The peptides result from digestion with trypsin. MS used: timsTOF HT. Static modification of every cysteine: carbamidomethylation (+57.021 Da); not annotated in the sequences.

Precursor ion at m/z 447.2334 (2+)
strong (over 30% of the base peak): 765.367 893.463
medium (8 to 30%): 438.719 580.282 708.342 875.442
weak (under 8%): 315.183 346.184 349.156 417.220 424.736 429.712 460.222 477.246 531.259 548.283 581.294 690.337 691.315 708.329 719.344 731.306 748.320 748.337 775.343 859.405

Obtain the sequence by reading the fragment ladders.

The precursor at m/z 447.2334, charge 2+, has a neutral mass of 892.452 Da.

y series, reading in from the C-terminus, initial value water plus a proton (19.018):
y ion 346.184: +327.166 = residues left unassigned
y ion 417.220: +71.036 = A
y ion 580.282: +163.062 = Y
y ion 708.342: +128.060 = Q
y ion 765.367: +57.025 = G
Last y ion to whole peptide (MH+): 128.09 = K

b ladder (N-terminus first), start = proton (1.007):
b ion 477.246: +476.239 = residues left unassigned
b ion 548.283: +71.037 = A
b ion 719.344: +171.061 = possibly G + N (order not shown)
Last b ion to MH+ minus water: 156.10 = R

That gives KGQYA[171.061]R; these steps do not settle the rest.

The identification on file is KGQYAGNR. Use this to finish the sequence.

The gap of 171.061 is GN, calculated 171.064.
The peptide's calculated mass is 892.452 Da.

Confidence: 0.99
Assignments:
mz,ion
346.184,y3
417.220,y4
438.719,parent-NH3++
460.222,b4-NH3
477.246,b4
531.259,b5-NH3
548.283,b5
580.282,y5
691.315,y6-NH3
708.342,y6
719.344,b7
748.337,y7-NH3
765.367,y7
893.463,parent